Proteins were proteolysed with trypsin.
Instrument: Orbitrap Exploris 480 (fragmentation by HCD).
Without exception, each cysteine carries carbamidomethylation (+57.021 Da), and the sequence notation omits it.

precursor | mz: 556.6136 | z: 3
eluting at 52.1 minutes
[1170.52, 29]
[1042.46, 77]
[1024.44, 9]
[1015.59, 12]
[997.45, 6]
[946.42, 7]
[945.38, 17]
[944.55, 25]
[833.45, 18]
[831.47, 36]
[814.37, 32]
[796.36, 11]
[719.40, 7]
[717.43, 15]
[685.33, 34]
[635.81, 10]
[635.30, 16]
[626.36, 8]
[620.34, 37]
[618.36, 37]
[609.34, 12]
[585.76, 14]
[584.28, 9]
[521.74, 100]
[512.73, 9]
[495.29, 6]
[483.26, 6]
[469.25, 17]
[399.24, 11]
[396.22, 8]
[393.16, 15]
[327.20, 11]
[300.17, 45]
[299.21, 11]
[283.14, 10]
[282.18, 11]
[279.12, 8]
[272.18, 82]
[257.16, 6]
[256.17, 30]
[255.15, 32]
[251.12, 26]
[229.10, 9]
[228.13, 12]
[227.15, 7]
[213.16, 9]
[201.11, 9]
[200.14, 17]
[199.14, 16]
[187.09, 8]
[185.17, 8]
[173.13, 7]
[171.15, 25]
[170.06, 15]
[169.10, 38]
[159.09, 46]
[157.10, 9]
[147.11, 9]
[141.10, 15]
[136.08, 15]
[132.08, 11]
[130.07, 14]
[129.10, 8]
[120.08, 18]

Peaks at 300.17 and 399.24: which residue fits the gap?
The difference is 99.07, which corresponds to valine (V), residue mass 99.07.

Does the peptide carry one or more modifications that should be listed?
Yes. What should be reported: deamidation on N11.

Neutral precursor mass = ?
By the relation M = (m/z − 1.00728) × 3, M is 1666.819 Da.

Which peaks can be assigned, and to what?
147.11,y1 +K
469.25,y4 +GHQ
584.28,y5 +N[Deamidated]
685.33,y6 +T
814.37,y7 +E
1042.46,y9 +PM
521.74,y9²⁺
1170.52,y11 +GA
585.76,y11²⁺
635.30,y12²⁺ +V
300.17,b2 +WL
399.24,b3 +V
626.36,b6 +VGA
129.10,y1-H2O
796.36,y7-H2O
1024.44,y9-H2O
512.73,y9-H2O²⁺
272.18,a2
141.10,int. AP-CO
157.10,int. VG
169.10,int. AP
171.15,int. VV-CO
185.17,int. LV-CO
199.14,int. VV
201.11,int. PM-CO
213.16,int. LV
228.13,int. VGA
229.10,int. PM
256.17,int. VVG
327.20,int. VVGA
159.09,imm. W

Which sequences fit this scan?
WLVVGAPMETN[Deamidated]GHQK - secure

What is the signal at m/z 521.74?
m/z: 521.74 | Ion: y9²⁺ | Description: the last 9 residues (PMETNGHQK), charge 2+

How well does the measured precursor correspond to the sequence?
From the calculated m/z, 556.6119, an error of +3.1 ppm follows.

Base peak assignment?
The annotation at m/z 521.74 is y9²⁺, which stands for the last 9 residues (PMETNGHQK), charge 2+.